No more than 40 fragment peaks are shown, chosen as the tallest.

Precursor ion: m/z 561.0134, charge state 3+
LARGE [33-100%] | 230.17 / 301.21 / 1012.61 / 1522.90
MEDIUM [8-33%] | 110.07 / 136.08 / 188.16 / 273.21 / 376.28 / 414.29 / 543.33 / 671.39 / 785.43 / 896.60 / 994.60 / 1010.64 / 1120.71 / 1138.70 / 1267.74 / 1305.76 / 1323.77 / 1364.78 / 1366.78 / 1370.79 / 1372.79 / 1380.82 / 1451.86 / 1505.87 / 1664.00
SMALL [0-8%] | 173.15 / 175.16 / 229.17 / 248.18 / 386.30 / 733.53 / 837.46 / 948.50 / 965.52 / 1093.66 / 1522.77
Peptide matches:
- [TMT6plex]-AIEQNYK[TMT6plex]K[TMT6plex] | 0.99
Theoretical neutral mass: 1680.0179 Da
Mass error: +0.3 ppm
Intensity explained: 49%
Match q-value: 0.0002
Measured neutral mass: 1680.018 Da
Fragment annotation: Y immonium 136.08, cleaved tag 230.17, a1 273.21, b1 301.21, y1 376.28, a2 386.30, b2 414.29, b3 543.33, b4 671.39, y2 733.53, b5 785.43, y3 896.60, b6 948.50, y4 1010.64, y5 1138.70, y6 1267.74, b7 1305.76, y7 1380.82

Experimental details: This one is from Staphylococcus aureus. Recorded for this sample: tmt mix: ticagrelor doses and temperatures (2D thermal proteome profiling). The digestion used trypsin. The instrument used was Q Exactive.